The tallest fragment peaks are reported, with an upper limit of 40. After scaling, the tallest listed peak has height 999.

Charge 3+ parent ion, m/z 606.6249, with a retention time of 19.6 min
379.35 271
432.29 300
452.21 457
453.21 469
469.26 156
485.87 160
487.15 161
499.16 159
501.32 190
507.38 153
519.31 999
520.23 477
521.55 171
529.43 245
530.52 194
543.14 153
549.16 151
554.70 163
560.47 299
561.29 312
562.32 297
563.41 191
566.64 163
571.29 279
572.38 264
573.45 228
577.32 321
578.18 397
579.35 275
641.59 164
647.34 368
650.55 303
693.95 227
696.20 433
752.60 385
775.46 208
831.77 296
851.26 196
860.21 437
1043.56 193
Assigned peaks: 432.29 [y4]; 452.21 [y9^2+]; 487.15 [b10^2+]; 519.31 [y5]; 577.32 [b12-18^2+]; 641.59 [b13-18^2+]; 647.34 [y6]; 650.55 [b13^2+]; 693.95 [b14^2+]; 696.20 [y13^2+]; 752.60 [y14^2+]; 775.46 [y7]; 831.77 [y16^2+]; 860.21 [y17^2+]; 1043.56 [b11]
Plausible peptides:
1) VGGTIEKDDGAQQSGAER, confident
Monoisotopic mass: 1816.8551 Da
Intensity explained: 47%
Bond coverage: 10 of 17
Protein match: Retrotransposon hot spot (RHS) protein (TCDM_12365, V5B362)
Residues: 373-390
Protein's organism: Trypanosoma cruzi
Neutral mass: 1816.853 Da
Residues whose order the peaks leave open: G3-T4, E6-D9, G15-R18

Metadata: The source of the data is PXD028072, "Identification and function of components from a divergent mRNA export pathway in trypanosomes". The sample material stems from Trypanosoma cruzi Dm28c. Conditions of this sample: strain: Dm28c; treatment: pull-down bait TceIF4AIII. Protein digestion was performed with trypsin. Spectrometer: LTQ Orbitrap XL ETD. Fragments were measured at unit resolution, so match them within 0.5 m/z.